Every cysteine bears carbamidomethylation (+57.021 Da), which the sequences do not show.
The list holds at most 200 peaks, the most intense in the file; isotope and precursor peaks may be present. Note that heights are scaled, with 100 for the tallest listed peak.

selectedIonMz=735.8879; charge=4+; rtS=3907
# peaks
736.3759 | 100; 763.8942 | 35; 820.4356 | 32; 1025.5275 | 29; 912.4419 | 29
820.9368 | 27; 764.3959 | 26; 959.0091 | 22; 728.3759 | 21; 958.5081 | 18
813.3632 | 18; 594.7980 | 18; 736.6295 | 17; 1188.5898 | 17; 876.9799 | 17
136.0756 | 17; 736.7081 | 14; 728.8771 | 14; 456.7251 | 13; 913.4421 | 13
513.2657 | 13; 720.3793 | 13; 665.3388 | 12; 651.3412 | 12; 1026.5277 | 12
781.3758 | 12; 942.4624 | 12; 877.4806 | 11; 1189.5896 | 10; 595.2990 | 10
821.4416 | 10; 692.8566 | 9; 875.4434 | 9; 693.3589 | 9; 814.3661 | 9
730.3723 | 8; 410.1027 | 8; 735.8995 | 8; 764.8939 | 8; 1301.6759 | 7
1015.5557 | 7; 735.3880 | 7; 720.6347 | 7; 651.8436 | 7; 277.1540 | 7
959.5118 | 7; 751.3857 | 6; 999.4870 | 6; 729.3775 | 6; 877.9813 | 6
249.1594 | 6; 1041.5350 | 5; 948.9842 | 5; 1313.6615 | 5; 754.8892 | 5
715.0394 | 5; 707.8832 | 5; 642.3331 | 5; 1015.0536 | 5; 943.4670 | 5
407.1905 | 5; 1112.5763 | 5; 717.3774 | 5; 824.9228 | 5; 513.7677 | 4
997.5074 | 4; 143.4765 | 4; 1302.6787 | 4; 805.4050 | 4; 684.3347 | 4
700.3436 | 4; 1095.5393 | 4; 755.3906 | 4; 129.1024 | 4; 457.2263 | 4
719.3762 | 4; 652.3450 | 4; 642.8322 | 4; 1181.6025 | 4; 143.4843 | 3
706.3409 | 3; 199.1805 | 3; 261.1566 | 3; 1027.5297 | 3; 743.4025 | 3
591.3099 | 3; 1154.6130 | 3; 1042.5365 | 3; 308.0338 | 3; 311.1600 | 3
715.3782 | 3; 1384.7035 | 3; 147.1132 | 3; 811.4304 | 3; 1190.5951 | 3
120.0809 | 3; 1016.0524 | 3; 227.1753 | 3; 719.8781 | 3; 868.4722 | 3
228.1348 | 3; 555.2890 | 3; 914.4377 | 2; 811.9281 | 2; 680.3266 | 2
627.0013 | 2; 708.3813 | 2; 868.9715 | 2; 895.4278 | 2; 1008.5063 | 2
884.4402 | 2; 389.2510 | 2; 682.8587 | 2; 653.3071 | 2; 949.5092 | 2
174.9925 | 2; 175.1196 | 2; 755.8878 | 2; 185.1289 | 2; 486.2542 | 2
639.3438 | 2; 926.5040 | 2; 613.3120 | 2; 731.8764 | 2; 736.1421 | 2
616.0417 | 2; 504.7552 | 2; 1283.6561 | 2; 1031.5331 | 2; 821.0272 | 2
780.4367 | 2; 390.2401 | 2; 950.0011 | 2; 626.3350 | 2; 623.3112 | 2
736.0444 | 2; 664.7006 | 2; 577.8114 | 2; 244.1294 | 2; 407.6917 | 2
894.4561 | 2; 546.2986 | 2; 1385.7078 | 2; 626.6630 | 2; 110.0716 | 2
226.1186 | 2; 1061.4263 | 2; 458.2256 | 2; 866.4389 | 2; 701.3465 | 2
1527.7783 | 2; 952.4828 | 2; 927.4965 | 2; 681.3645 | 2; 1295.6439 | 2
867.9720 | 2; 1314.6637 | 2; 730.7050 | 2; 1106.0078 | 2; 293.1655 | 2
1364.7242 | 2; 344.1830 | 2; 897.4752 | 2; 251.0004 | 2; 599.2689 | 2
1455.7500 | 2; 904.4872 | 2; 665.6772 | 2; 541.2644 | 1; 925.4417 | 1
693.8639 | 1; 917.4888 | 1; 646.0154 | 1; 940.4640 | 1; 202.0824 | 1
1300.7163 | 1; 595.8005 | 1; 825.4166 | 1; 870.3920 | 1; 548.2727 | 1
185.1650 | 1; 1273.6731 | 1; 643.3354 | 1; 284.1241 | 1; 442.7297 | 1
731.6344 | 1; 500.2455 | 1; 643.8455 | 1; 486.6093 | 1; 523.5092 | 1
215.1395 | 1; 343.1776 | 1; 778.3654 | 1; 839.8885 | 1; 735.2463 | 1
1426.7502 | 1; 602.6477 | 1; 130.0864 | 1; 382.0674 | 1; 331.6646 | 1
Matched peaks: 147.1132 y1 | 261.1566 y2 | 389.2510 y3 | 591.3099 y5 | 706.3409 y6 | 805.4050 y7 | 942.4624 y8 | 1041.5350 y9 | 1154.6130 y10 | 577.8114 y10++ | 1283.6561 y11 | 642.3331 y11++ | 1384.7035 y12 | 692.8566 y12++ | 1455.7500 y13 | 728.3759 y13++ | 763.8942 y14++ | 820.4356 y15++ | 876.9799 y16++ | 958.5081 y17++ | 639.3438 y17+++ | 1015.0536 y18++ | 643.8455 y23++++ | 555.2890 b5 | 684.3347 b6 | 407.1905 b7++ | 912.4419 b8 | 456.7251 b8++ | 1025.5275 b9 | 513.2657 b9++ | 1188.5898 b10 | 594.7980 b10++ | 1301.6759 b11 | 651.3412 b11++ | 707.8832 b12++ | 743.4025 b13++ | 129.1024 y1-H2O | 130.0864 y1-NH3 | 244.1294 y2-NH3 | 925.4417 y8-NH3 | 719.3762 y13-H2O++ | 754.8892 y14-H2O++ | 811.4304 y15-H2O++ | 867.9720 y16-H2O++ | 868.4722 y16-NH3++ | 949.5092 y17-H2O++ | 1008.5063 b9-NH3 | 504.7552 b9-NH3++ | 1273.6731 a11 | 731.6344 prec-NH3++++ | 185.1289 internal LA | 199.1805 internal LL-CO | 227.1753 internal LL | 249.1594 internal IY-CO | 277.1540 internal IY | 344.1830 internal TEL | 390.2401 internal IYL | 457.2263 internal VEEV | 110.0716 immonium H | 136.0756 immonium Y | 407.6917 b7++ M+1 | 458.2256 internal VEEV M+1 | 513.7677 b9++ M+1 | 595.2990 b10++ M+1 | 595.8005 b10++ M+2 | 642.8322 y11++ M+1 | 643.3354 y11++ M+2 | 651.8436 b11++ M+1 | 652.3450 b11++ M+2 | 693.3589 y12++ M+1 | 693.8639 y12++ M+2 | 708.3813 b12++ M+1 | 719.8781 y13-H2O++ M+1 | 728.8771 y13++ M+1 | 729.3775 y13++ M+2 | 755.3906 y14-H2O++ M+1 | 755.8878 y14-H2O++ M+2 | 764.3959 y14++ M+1 | 764.8939 y14++ M+2 | 811.9281 y15-H2O++ M+1 | 820.9368 y15++ M+1 | 821.4416 y15++ M+2 | 868.9715 y16-NH3++ M+1 | 877.4806 y16++ M+1 | 877.9813 y16++ M+2 | 913.4421 b8 M+1 | 914.4377 b8 M+2 | 943.4670 y8 M+1 | 959.0091 y17++ M+1 | 959.5118 y17++ M+2 | 1015.5557 y18++ M+1 | 1016.0524 y18++ M+2 | 1026.5277 b9 M+1 | 1027.5297 b9 M+2 | 1042.5365 y9 M+1 | 1189.5896 b10 M+1 | 1190.5951 b10 M+2 | 1302.6787 b11 M+1 | 1385.7078 y12 M+1
Proposed peptide: DRPSVEEVIYLLAATELVHVDSDKNK, 99%
Precursor error: -0.5 ppm
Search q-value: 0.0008
Source protein: Condensin complex subunit 1 (dpy-28, Q9U2M1)
Position in protein: 796-821
Species: Caenorhabditis elegans
Precursor neutral mass: 2939.522 Da

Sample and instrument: The sample is from Caenorhabditis elegans. The sample: treatment: BS3 cross-linking; dose: 0.5 mM BS3; extract: in-gel trypsin digest of cross-linked bands. The protein sample was treated with trypsin for digestion. These spectra were measured on Orbitrap Ascend.